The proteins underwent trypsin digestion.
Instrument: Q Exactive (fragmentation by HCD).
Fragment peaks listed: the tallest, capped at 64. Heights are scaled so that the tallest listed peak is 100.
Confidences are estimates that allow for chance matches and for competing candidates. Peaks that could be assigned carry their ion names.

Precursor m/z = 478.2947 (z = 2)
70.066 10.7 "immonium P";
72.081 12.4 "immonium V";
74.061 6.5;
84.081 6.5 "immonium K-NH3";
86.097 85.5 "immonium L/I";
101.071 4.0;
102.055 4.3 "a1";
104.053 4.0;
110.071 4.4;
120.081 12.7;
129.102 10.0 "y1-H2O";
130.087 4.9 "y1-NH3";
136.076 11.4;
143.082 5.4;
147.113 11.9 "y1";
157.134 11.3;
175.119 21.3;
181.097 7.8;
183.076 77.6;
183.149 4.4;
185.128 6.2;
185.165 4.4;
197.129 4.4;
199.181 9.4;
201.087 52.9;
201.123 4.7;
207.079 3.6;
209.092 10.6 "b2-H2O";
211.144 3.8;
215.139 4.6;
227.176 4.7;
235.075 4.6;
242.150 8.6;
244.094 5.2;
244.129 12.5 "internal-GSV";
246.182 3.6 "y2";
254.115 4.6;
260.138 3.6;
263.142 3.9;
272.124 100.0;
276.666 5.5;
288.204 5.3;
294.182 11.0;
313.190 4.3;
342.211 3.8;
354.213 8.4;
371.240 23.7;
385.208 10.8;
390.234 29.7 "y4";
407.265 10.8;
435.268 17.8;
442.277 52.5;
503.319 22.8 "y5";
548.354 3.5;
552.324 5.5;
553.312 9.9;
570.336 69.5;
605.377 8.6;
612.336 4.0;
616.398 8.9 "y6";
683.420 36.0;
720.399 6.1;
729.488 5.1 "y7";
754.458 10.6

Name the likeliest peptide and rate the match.
EPLLIGSVK
Certainty: 99%

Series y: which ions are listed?
y1, y2, y4, y5, y6 and y7.

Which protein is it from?
Fatty acid synthase (PSYICH_LOCUS15116, A0A9P0DBQ1), residues 334 to 342 (not unique: other genes encoding it, 1).